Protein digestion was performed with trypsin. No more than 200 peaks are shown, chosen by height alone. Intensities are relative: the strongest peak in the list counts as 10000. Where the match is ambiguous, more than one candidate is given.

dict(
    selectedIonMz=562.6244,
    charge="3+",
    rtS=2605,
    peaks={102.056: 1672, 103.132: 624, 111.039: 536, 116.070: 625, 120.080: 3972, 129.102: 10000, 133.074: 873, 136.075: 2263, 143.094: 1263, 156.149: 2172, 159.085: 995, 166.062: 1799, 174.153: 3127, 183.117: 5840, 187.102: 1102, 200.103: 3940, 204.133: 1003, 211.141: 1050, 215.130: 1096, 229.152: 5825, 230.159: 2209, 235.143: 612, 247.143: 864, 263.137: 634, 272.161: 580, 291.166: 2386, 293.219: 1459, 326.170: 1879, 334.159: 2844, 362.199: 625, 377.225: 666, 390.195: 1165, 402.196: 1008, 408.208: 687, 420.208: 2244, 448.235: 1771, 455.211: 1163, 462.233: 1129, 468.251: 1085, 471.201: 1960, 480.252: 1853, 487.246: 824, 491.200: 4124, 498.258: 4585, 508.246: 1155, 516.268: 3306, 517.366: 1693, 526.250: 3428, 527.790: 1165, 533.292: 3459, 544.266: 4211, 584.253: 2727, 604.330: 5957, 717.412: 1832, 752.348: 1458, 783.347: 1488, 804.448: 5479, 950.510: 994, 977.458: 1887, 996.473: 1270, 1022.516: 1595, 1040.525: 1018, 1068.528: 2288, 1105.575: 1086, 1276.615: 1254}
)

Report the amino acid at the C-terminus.
Lysine, symbol K.

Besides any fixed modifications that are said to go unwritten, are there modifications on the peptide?
No, there is none to report.

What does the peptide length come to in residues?
16 residues.

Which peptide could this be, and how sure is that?
1. AQPIDEEVSLAIESGK (secure)

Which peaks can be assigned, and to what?
imm. E = 102.056, y1-H2O = 129.102, b2 = 200.103, y2 = 204.133, int(SLA) = 272.161, y3 = 291.166, int(PID) = 326.170, y4-H2O = 402.196, y4 = 420.208, int(PIDE) = 455.211, b5-NH3 = 508.246, y5-NH3 = 516.268, y5 = 533.292, int(PIDEE) = 584.253, y6 = 604.330, y7 = 717.412, b7 = 783.347, y8 = 804.448, y12 = 1276.615

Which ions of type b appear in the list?
b2 and b7.

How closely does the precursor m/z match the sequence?
The mass error is -0.3 ppm, as the calculated m/z is 562.6246.

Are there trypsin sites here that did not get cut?
Count: 0.